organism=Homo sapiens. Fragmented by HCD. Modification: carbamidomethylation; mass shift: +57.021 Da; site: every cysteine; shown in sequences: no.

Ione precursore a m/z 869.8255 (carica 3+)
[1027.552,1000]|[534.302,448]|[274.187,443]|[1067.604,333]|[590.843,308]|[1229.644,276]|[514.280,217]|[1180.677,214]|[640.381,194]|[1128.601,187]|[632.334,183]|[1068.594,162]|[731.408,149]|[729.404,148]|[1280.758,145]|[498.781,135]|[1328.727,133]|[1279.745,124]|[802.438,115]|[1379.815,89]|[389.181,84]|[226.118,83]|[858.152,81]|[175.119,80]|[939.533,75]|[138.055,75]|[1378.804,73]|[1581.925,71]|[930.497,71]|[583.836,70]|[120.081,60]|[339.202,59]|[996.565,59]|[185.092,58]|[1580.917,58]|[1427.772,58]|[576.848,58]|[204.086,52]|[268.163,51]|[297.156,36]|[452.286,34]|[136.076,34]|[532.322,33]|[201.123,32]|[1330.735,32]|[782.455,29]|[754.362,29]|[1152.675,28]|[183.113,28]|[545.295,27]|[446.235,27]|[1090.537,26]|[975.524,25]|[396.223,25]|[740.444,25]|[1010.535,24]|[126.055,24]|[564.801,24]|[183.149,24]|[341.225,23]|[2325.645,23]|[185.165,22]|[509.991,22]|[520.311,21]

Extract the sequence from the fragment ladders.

Precursor neutral mass is 2606.455 Da (m/z 869.8255, charge state 3+).

For the y series, read from the C-terminus and start from water plus a proton (19.018):
y1 175.119: +156.101 = R
y2 274.187: +99.068 = V
y4 446.235: +172.048 = a gap that fits D + G (order open)
y5 545.295: +99.060 = V
y6 632.334: +87.039 = S
y7 731.408: +99.074 = V
y8 802.438: +71.030 = A
y9 930.497: +128.059 = Q
y10 1027.552: +97.055 = P
y11 1128.601: +101.049 = T
y12 1229.644: +101.043 = T
y13 1328.727: +99.083 = V
Intact peptide (MH+) less the final y ion: 1278.73 = residues left unassigned

b series from the N-terminal end, starting value H+ (1.007):
b(n) 341.225: +340.218 = residues left unassigned
b(n) 729.404: +388.179 = residues left unassigned
b(n) 939.533: +210.129 = a gap that fits L/I + P (order open)
b(n) 996.565: +57.032 = G
b(n) 1067.604: +71.039 = A
b(n) 1180.677: +113.073 = L/I
b(n) 1279.745: +99.068 = V
b(n) 1378.804: +99.059 = V
b(n) 1580.917: +202.113 = a gap consistent with T + T

From these steps alone: [gap 340.218][gap 388.179][gap 210.129]GALVVTTPQAVSV[gap 172.048]VR. L is written for L/I.

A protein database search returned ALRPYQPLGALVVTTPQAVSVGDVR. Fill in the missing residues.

ALR accounts for the 340.218 gap (calc. 340.222).
PYQ accounts for the 388.179 gap (calc. 388.175).
PL accounts for the 210.129 gap (calc. 210.137).
GD accounts for the 172.048 gap (calc. 172.048).
Whole peptide: calculated 2606.454 Da, measured 2606.455.

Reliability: 0.99
Peak assignments: 1027.552 y10, 534.302 b10^2, 274.187 y2, 1067.604 b10, 590.843 b11^2, 1229.644 y12, 514.280 y10^2, 1180.677 b11, 640.381 b12^2, 1128.601 y11, 632.334 y6, 731.408 y7, 729.404 b6, 1280.758 b12 isotope, 498.781 b9^2, 1328.727 y13, 1279.745 b12, 802.438 y8, 1379.815 b13 isotope, 389.181 internal PYQ, 226.118 internal QP, 175.119 y1, 939.533 b8, 1378.804 b13, 1581.925 b15 isotope, 930.497 y9, 339.202 internal QPL, 996.565 b9, 1580.917 b15, 1427.772 y14, 268.163 internal PLG, 297.156 internal PQA, 452.286 internal PLGAL, 136.076 immonium Y, 201.123 internal VT, 782.455 b15-NH3^2, 183.113 internal VT-H2O, 545.295 y5, 446.235 y4, 396.223 internal QPLG, 740.444 b14^2, 1010.535 y10-NH3, 564.801 y11^2, 341.225 b3